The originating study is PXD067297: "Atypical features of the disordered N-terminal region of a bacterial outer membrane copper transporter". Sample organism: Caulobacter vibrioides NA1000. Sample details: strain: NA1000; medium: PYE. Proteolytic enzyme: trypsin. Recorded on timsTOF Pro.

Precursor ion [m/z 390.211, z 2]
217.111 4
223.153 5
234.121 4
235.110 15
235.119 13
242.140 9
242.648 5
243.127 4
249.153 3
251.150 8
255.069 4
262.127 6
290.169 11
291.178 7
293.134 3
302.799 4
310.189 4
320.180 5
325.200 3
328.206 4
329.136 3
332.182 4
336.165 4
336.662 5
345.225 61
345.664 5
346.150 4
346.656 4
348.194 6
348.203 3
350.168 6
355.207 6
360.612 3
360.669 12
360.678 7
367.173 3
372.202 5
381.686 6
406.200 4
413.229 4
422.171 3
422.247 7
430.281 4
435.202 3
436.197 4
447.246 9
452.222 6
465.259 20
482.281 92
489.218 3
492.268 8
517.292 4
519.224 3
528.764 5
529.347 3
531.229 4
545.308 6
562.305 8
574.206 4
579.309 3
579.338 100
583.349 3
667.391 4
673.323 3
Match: AEPHLGR (70%)
Assigned peaks: 235.119 (int(PH)), 251.150 (int(HL)), 290.169 (y5++), 345.225 (y3+), 348.203 (int(PHL)), 435.202 (b4+), 465.259 (y4-NH3+), 482.281 (y4+), 562.305 (y5-NH3+), 579.338 (y5+)